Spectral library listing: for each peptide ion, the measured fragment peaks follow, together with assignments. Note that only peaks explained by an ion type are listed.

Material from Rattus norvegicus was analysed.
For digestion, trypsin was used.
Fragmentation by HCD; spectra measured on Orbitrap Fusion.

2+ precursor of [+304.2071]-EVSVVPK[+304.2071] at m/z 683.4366
-----
305.215; 151 tag ion
406.262; 63 a_1
434.257; 321 b_1
451.320; 207 y_1
505.331; 32 a_2
530.362; 17 y_2-H2O
533.326; 138 b_2
548.373; 999 y_2
592.364; 18 a_3
602.347; 57 b_3-H2O
620.358; 288 b_3
647.441; 151 y_3
691.431; 81 a_4
701.416; 115 b_4-H2O
719.426; 380 b_4
746.510; 27 y_4
790.500; 38 a_5
818.495; 444 b_5
833.542; 48 y_5
932.610; 19 y_6
-----
Posterior probability: 0.99

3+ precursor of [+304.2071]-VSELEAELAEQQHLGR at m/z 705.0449
-----
173.092; 78 int. EA-CO
175.119; 137 y_1
201.087; 213 int. EA
215.139; 59 int. EL-CO
232.141; 258 y_2
241.645; 45 y_4++
243.134; 122 int. EL
251.150; 71 int. HL
305.215; 84 tag ion
314.171; 59 int. LEA
330.130; 34 int. EAE
345.225; 195 y_3
361.191; 35 y_6-NH3++
376.288; 57 a_1
404.283; 282 b_1
425.220; 50 y_7-H2O++
434.225; 48 y_7++
465.257; 55 y_4-NH3
469.744; 63 y_8++
473.304; 59 b_2-H2O
482.283; 255 y_4
491.315; 111 b_2
526.286; 39 y_9++
592.363; 68 a_3
593.316; 39 y_5-NH3
602.347; 58 b_3-H2O
610.342; 168 y_5
620.357; 999 b_3
715.431; 41 b_4-H2O
721.374; 79 y_6-NH3
733.442; 567 b_4
738.401; 218 y_6
834.490; 35 a_5
849.432; 49 y_7-H2O
850.420; 34 y_7-NH3
862.484; 446 b_5
867.443; 346 y_7
921.454; 47 y_8-NH3
933.521; 233 b_6
938.480; 578 y_8
1051.564; 294 y_9
1062.564; 323 b_7
1180.606; 124 y_10
1251.644; 122 y_11
1380.687; 34 y_12
-----
Posterior probability: 0.99

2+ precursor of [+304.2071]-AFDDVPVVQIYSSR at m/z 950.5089
-----
120.081; 70 imm. F
136.076; 61 imm. Y
158.092; 66 y_1-NH3
169.133; 117 int. VP-CO
175.119; 344 y_1
197.128; 238 int. VP
214.155; 45 int. QI-CO
228.134; 105 int. VQ
242.150; 42 int. QI
245.124; 51 y_2-NH3
262.151; 87 y_2
296.197; 114 int. VPV
305.214; 339 tag ion
332.156; 70 y_3-NH3
341.218; 49 int. VQI
348.256; 366 a_1
349.183; 92 y_3
376.251; 654 b_1
378.129; 76 int. FDD
424.255; 266 int. PVVQ
495.220; 87 y_4-NH3
512.246; 177 y_4
523.320; 160 b_2
537.340; 124 int. PVVQI
625.329; 111 y_5
638.347; 337 b_3
700.402; 81 int. PVVQIY
736.363; 60 y_6-NH3
753.374; 999 b_4
824.447; 81 a_5
852.443; 801 b_5
941.502; 52 precursor-H2O++
1031.552; 37 y_9-NH3
1262.673; 584 y_11
1275.692; 37 b_9
1377.702; 109 y_12
1524.768; 226 y_13
-----
Posterior probability: 0.99

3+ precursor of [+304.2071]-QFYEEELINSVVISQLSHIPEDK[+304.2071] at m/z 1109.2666
-----
136.076; 61 imm. Y
305.215; 211 tag ion
329.182; 60 int. ISQ
338.183; 56 int. LSH
433.273; 170 b_1
451.320; 604 y_1
566.347; 158 y_2
580.341; 70 b_2
743.405; 131 b_3
774.432; 62 y_4-H2O
792.442; 999 y_4
872.447; 84 b_4
905.526; 103 y_5
1001.491; 106 b_5
1129.623; 49 y_7
1130.531; 201 b_6
1243.617; 186 b_7
1356.699; 143 b_8
-----
Posterior probability: 0.99